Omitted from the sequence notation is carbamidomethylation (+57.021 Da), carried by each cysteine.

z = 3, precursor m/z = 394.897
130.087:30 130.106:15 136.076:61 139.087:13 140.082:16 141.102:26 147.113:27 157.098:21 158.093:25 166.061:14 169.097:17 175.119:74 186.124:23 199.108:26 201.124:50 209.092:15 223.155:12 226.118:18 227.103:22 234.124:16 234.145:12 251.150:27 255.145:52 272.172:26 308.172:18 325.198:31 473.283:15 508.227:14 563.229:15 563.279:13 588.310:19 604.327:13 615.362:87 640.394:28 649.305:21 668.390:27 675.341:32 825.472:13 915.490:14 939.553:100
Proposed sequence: KDPARPFVPR
ID confidence: very high
Elemental formula: C54H87N17O13 | Calculated mass: 1181.6669 Da | Share of listed intensity explained: 45% | Species: Equus caballus | Order not fixed by the main ion series: K1-D2, P3-R5, P6-F7
Peak labels: 175.119 [y1], 272.172 [y2], 186.124 [y3^2], 615.362 [y5], 939.553 [y8], 158.093 [y1-NH3], 255.145 [y2-NH3], 825.472 [y7-NH3], 226.118 [b2-H2O], 227.103 [b2-NH3], 325.198 [int(PAR)], 668.390 [int(PARPFV)]

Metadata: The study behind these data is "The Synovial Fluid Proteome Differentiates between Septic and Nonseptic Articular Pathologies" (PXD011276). The sample originates from Equus caballus. Conditions of this sample: material: synovial fluid; health: healthy; collection: post mortem, abattoir; extract: ProteoMiner low-abundance protein enrichment, on-bead tryptic digest. The protease used was trypsin. Instrument used: Q Exactive.